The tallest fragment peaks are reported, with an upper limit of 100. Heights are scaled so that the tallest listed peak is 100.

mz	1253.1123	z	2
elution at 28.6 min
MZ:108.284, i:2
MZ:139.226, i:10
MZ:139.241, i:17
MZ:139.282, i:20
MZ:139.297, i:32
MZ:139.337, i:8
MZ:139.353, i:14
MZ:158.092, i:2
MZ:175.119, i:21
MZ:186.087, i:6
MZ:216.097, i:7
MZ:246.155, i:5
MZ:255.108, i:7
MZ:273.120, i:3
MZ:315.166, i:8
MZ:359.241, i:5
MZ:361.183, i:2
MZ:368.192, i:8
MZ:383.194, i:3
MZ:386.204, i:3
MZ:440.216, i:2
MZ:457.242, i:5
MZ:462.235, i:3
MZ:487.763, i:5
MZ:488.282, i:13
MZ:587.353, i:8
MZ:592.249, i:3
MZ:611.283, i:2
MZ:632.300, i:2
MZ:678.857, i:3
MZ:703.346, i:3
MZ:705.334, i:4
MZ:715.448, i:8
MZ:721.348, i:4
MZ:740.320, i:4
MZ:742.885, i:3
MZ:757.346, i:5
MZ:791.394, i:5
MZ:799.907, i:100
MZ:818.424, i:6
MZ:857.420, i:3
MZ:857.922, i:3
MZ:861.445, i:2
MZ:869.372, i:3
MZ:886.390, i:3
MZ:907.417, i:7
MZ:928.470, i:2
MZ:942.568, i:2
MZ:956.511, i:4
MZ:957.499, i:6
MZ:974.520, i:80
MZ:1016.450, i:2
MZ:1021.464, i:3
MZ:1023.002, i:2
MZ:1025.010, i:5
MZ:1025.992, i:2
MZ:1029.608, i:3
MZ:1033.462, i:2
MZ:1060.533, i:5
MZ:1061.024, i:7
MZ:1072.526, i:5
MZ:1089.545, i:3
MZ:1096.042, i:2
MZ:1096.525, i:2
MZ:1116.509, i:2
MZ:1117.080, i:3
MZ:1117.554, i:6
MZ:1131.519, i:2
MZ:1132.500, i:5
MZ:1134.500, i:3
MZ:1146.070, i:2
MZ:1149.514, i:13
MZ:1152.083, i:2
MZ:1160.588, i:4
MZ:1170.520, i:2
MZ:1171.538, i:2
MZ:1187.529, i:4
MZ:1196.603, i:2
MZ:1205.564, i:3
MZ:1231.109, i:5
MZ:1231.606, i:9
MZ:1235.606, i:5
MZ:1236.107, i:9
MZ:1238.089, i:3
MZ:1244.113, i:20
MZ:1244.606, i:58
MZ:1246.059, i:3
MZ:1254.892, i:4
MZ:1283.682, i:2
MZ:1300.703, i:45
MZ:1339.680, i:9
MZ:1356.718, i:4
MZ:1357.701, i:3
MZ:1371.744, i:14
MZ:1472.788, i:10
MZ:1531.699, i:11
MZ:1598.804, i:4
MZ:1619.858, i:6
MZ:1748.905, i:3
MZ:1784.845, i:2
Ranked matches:
  SQVFSTAADNQPAVDIRICQGER (0.99)
Modifications: none
Chemical formula: C104H169N33O37S
Theoretical neutral mass: 2504.2078 Da
Matched intensity: 52%
Backbone bonds with an ion: 15 of 22
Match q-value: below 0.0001
Precursor neutral mass: 2504.210 Da
Order not shown by the fragments: S1-Q2, S5-A7, P12-V14, C19-Q20, G21-E22
Annotation: 175.119 is y1, 361.183 is y3, 592.249 is y5, 705.334 is y6, 861.445 is y7, 974.520 is y8, 1089.545 is y9, 1356.718 is y12, 678.857 is y12^2+, 742.885 is y13^2+, 1598.804 is y14, 799.907 is y14^2+, 857.420 is y15^2+, 1096.042 is y20^2+, 216.097 is b2, 315.166 is b3, 462.235 is b4, 721.348 is b7, 907.417 is b9, 1021.464 is b10, 1149.514 is b11, 1531.699 is b15, 957.499 is b18^2+, 158.092 is y1-NH3, 956.511 is y8-H2O, 1072.526 is y9-NH3, 1339.680 is y12-NH3, 791.394 is y14-NH3^2+, 632.300 is b6-H2O, 703.346 is b7-H2O, 1131.519 is b11-H2O, 1132.500 is b11-NH3, 1244.113 is precursor-H2O^2+, 1244.606 is precursor-NH3^2+, 186.087 is internal-QG, 383.194 is internal-PAVD, 857.922 is y15^2+ 13C

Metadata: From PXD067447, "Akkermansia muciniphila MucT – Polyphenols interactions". The sample was prepared from Akkermansia muciniphila ATCC BAA-835. Experimental condition: strain: MucT (ATCC BAA-835); material: cells; medium: basal medium; treatment: vehicle control; time: 21 h. Peptides were generated by digestion with trypsin. Instrument: Orbitrap Exploris 480; fragmentation: HCD.